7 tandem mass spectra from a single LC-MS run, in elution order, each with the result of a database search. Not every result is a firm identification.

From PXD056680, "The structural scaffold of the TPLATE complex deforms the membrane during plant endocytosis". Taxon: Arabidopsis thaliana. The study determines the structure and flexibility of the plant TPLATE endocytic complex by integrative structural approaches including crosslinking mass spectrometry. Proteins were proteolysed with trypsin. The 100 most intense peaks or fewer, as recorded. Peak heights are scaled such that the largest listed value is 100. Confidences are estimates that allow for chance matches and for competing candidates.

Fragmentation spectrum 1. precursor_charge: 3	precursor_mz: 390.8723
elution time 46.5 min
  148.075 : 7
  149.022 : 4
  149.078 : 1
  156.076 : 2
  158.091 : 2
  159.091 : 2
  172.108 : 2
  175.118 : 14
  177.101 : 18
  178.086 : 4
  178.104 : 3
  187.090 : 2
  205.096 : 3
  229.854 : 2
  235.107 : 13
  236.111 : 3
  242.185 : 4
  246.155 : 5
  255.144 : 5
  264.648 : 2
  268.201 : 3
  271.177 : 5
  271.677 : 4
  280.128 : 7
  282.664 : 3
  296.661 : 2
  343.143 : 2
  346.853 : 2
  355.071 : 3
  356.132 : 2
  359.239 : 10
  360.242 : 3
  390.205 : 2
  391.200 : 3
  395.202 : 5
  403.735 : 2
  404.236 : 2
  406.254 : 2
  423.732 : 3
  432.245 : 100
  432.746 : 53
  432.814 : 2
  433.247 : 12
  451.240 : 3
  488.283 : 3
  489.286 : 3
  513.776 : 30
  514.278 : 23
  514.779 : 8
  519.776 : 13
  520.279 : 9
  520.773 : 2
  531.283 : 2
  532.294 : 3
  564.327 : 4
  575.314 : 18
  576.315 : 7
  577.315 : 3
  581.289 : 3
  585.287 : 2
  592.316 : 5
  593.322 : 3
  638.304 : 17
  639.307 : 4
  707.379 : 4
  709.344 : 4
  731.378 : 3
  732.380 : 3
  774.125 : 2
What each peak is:
  175.118 y1+
  395.202 y3+
  707.379 y6+
  432.245 y7++
  513.776 y8++
  592.316 b5+
  296.661 b5++
  158.091 y1-NH3+
  423.732 y7-NH3++
  280.128 a3+
  432.746 y7++ M+1
  433.247 y7++ M+2
  514.278 y8++ M+1
  514.779 y8++ M+2
  593.322 b5+ M+1
Candidate: GSYRKPSYGR, probability 99%
Precursor mass error: +0.8 ppm
Bond coverage: 6 of 9
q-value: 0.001
Source protein: Uncharacterized protein At5g39570 (At5g39570, Q9FKA5)
Cleavage: one end was not made by the enzyme

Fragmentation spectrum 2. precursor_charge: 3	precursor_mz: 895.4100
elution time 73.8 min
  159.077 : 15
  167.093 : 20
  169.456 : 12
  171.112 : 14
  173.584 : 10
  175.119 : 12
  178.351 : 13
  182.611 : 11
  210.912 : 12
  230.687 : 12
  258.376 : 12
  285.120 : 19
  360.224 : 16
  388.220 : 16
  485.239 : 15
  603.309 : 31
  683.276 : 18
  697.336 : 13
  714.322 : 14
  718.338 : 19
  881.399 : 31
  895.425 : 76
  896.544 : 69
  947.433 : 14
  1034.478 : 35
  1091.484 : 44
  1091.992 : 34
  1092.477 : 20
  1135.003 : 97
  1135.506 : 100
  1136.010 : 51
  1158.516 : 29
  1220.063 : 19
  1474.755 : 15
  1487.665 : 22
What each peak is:
  360.224 y3+
  603.309 y6+
  718.338 y7+
  881.399 y8+
  1158.516 y11+
  1487.665 y14+
  1091.484 y21++
  1135.003 y22++
  1220.063 y24++
  159.077 b2+
  285.120 b4-H2O+
  485.239 b6-H2O+
  171.112 int(GL)
  1091.992 y21++ M+1
  1135.506 y22++ M+1
  1136.010 y22++ M+2
Candidate: ASSGLSDGSAAH(cam)VDLTGGYYDAGDNVK, probability 35%

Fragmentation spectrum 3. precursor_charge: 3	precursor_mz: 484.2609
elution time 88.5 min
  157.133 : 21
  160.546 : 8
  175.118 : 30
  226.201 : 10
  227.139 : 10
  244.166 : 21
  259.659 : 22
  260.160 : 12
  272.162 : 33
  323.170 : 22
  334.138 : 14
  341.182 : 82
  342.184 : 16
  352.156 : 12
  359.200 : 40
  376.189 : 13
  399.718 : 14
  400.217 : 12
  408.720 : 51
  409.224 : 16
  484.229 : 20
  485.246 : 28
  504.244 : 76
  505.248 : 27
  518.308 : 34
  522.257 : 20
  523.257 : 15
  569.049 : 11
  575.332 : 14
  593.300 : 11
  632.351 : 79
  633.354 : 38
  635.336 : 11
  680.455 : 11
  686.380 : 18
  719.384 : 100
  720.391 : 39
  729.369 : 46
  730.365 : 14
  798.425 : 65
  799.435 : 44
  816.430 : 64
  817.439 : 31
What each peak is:
  175.118 y1+
  518.308 y4+
  259.659 y4++
  575.332 y5+
  632.351 y6+
  719.384 y7+
  816.430 y8+
  408.720 y8++
  272.162 b2+
  522.257 b4+
  635.336 b5+
  798.425 y8-H2O+
  399.718 y8-H2O++
  341.182 b3-H2O+
  504.244 b4-H2O+
  244.166 a2+
  260.160 y4++ M+1
  342.184 b3-H2O+ M+1
  400.217 y8-H2O++ M+1
  409.224 y8++ M+1
  505.248 b4-H2O+ M+1
  633.354 y6+ M+1
  720.391 y7+ M+1
  799.435 y8-H2O+ M+1
  817.439 y8+ M+1
Candidate: (cam)-ITSYLPSGGPFVR, probability 75%

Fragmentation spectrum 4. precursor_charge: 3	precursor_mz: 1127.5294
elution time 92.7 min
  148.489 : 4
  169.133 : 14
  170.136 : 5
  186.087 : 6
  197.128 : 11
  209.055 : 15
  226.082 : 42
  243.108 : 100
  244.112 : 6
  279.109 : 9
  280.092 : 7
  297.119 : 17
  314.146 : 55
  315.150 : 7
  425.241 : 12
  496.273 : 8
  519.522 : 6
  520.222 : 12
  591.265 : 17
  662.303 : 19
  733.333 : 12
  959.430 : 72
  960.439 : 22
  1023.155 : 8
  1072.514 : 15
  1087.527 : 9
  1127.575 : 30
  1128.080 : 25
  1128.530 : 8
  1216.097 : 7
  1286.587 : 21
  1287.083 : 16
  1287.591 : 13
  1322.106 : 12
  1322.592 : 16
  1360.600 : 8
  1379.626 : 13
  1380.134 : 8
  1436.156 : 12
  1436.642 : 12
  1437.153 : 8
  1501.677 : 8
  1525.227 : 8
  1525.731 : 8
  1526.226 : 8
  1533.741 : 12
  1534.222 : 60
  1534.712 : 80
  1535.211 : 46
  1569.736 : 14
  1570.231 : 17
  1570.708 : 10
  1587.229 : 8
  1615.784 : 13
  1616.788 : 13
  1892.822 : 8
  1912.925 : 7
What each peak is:
  520.222 y4+
  591.265 y5+
  662.303 y6+
  733.333 y7+
  959.430 y9+
  1072.514 y10+
  1501.677 y15+
  1892.822 y19+
  1286.587 y25++
  1322.106 y26++
  1379.626 y27++
  1436.156 y28++
  1534.222 y30++
  1023.155 y30+++
  1569.736 y31++
  243.108 b2+
  314.146 b3+
  1525.227 y30-H2O++
  226.082 b2-NH3+
  297.119 b3-NH3+
  169.133 int(PV-CO)
  186.087 int(AN)
  197.128 int(PV)
  425.241 int(PVLD)
  244.112 b2+ M+1
  315.150 b3+ M+1
  960.439 y9+ M+1
  1287.083 y25++ M+1
  1287.591 y25++ M+2
  1380.134 y27++ M+1
  1525.731 y30-H2O++ M+1
  1526.226 y30-H2O++ M+2
  1534.712 y30++ M+1
  1535.211 y30++ M+2
  1570.231 y31++ M+1
Candidate: NQAPVLDAPFANHLGNGYSASSN(-nh3)LPEAAADEEK, probability 15%; else NQAPVLDAPFANHLGN(-nh3)GYSASSNLPEAAADEEK, probability 15%; else NQAPVLDAPFAN(-nh3)HLGNGYSASSNLPEAAADEEK, probability 5%
Too few site-determining ions to place the modification firmly.

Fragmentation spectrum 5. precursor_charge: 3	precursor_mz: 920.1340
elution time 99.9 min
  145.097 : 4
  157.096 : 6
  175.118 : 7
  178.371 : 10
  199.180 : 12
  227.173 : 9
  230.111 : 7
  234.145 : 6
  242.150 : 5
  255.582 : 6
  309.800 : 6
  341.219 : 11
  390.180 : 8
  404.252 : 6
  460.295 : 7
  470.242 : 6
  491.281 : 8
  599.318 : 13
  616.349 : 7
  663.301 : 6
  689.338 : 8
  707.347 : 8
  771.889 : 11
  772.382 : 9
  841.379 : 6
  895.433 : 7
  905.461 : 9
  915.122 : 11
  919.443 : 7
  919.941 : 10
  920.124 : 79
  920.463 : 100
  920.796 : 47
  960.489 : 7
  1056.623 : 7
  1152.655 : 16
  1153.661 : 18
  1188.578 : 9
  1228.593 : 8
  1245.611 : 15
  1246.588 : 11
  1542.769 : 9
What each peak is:
  234.145 y2+
  404.252 y4+
  491.281 y5+
  689.338 y7+
  960.489 y10+
  1188.578 y12+
  1245.611 y13+
  1542.769 y16+
  771.889 y16++
  227.173 b2+
  341.219 b3+
  616.349 b5+
  1228.593 y13-NH3+
  599.318 b5-NH3+
  199.180 a2+
  242.150 int(QL)
Candidate: LLNFQLSNTANPSLGNNSALS(-h2o)ESGLSK, probability 15%; else LLNFQLSNTANPSLGNNS(-h2o)ALSESGLSK, probability 15%; else LLNFQLSNTANPSLGNNSALSE(-h2o)SGLSK, probability 10%
Too few site-determining ions to place the modification firmly.

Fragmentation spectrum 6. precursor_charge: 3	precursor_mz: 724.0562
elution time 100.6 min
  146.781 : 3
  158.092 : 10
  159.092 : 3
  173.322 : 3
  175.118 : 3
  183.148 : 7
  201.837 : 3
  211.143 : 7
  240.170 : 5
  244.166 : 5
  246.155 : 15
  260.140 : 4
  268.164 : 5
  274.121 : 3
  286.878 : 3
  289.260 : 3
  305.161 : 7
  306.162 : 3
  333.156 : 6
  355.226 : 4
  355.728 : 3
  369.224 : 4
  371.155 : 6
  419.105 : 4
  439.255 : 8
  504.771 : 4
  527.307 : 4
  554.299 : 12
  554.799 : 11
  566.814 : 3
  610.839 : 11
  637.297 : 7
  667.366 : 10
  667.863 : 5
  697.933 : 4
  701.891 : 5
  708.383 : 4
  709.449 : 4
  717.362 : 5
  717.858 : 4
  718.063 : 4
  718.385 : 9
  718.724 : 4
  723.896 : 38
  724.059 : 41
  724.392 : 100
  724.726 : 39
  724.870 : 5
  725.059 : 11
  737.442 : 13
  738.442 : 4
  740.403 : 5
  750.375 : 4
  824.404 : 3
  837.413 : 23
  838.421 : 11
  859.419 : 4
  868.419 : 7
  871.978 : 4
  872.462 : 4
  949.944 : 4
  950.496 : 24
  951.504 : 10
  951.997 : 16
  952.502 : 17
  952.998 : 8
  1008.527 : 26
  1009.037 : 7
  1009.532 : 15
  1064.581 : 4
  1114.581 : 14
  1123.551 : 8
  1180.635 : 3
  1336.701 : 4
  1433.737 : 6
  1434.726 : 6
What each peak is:
  175.118 y1+
  246.155 y2+
  637.297 y5+
  750.375 y6+
  837.413 y7+
  950.496 y8+
  1433.737 y13+
  717.362 y13++
  527.307 b4+
  737.442 b6+
  369.224 b6++
  554.299 b10++
  610.839 b11++
  158.092 y1-NH3+
  701.891 b13-H2O++
  709.449 a6+
  718.063 prec-H2O+++
  718.385 prec-NH3+++
  724.059 prec+++
  183.148 int(PL-CO)
  211.143 int(PL)
  268.164 int(LPG)
  371.155 int(PGTD)
  554.799 b10++ M+1
  717.858 y13++ M+1
  718.724 prec-NH3+++ M+1
  724.392 prec+++ M+1
  724.726 prec+++ M+2
  725.059 prec+++ M+3
  738.442 b6+ M+1
  838.421 y7+ M+1
  951.504 y8+ M+1
Candidate: (cam)-RGQKPLPGTDIISLFEDAR, probability 50%; else RGQK(cam)PLPGTDIISLFEDAR, probability 15%
Too few site-determining ions to place the modification firmly.

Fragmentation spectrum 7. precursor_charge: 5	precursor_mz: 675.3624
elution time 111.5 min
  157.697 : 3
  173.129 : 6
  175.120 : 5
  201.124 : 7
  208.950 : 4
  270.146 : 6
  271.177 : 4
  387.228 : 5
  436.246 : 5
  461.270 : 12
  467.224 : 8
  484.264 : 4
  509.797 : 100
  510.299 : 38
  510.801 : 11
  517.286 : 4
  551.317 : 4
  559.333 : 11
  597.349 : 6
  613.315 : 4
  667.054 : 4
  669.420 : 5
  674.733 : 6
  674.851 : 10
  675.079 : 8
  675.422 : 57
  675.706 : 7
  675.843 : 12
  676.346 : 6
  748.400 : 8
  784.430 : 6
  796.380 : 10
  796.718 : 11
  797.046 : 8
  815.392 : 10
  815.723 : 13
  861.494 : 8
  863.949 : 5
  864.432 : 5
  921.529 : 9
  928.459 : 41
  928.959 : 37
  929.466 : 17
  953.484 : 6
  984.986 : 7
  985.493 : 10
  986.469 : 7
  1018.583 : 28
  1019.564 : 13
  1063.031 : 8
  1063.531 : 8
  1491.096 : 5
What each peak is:
  175.120 y1+
  484.264 y4+
  597.349 y5+
  921.529 y8+
  461.270 y8++
  1018.583 y9+
  509.797 y9++
  559.333 y10++
  201.124 b2+
  467.224 b4+
  986.469 b9+
  928.459 b16++
  1063.031 b19-H2O++
  173.129 a2+
  387.228 int(SSLV)
  510.299 y9++ M+1
  510.801 y9++ M+2
  928.959 b16++ M+1
  929.466 b16++ M+2
  1063.531 b19-H2O++ M+1
Candidate: SIEHPTYSALTRPLC(cam)ELSSLVPPQVLATHR, probability 90%
Precursor mass error: +2.8 ppm
Bond coverage: 10 of 29
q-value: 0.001
Cleavage: one end was not made by the enzyme